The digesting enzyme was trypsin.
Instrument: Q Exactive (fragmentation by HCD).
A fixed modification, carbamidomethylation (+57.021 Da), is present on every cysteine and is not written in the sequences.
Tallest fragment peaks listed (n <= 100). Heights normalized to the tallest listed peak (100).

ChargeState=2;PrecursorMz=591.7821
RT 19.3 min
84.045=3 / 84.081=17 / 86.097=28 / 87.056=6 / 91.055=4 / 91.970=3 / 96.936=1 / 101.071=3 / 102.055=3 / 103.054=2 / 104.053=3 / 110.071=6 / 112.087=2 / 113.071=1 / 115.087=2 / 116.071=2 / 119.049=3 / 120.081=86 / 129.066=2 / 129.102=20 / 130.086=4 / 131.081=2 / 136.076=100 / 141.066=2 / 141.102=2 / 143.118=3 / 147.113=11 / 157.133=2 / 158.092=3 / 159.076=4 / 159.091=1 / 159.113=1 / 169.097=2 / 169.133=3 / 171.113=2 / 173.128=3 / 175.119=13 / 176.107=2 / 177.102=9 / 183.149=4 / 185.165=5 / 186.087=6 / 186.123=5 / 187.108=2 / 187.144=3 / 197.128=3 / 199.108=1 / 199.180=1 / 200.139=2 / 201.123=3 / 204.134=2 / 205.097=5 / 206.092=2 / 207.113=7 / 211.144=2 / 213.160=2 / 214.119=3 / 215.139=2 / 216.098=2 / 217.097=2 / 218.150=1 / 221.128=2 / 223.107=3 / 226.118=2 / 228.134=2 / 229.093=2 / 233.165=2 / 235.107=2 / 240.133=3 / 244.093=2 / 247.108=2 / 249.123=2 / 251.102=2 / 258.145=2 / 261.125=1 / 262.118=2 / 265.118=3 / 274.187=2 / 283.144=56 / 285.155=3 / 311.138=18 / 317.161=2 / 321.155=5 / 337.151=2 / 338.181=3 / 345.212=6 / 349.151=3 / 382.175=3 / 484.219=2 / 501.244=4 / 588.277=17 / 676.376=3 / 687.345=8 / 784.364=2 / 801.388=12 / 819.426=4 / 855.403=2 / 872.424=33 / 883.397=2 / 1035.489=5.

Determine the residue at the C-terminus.
Arginine, written R.

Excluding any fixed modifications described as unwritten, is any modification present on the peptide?
No, there is none to report.

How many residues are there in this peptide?
Number of residues: 9.

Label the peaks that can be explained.
immonium N = 87.056 | immonium R-NH3 = 112.087 | immonium F = 120.081 | immonium Y = 136.076 | y1-NH3 = 158.092 | internal-VS-CO = 159.113 | internal-VS-H2O = 169.097 | y1 = 175.119 | internal-AN = 186.087 | internal-NV-CO = 186.123 | internal-VS = 187.108 | internal-YA-CO = 207.113 | internal-NV = 214.119 | internal-SY-CO = 223.107 | internal-YA = 235.107 | internal-SY = 251.102 | a2 = 283.144 | internal-ANV = 285.155 | b2 = 311.138 | y2-NH3 = 321.155 | y2 = 338.181 | internal-YAN = 349.151 | b3 = 382.175 | y3-NH3 = 484.219 | y3 = 501.244 | y4 = 588.277 | y5 = 687.345 | y6-NH3 = 784.364 | y6 = 801.388 | y7-NH3 = 855.403 | y7 = 872.424 | y8 = 1035.489

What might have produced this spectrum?
FYANVSYYR
Probability correct: 0.99
Other contenders: none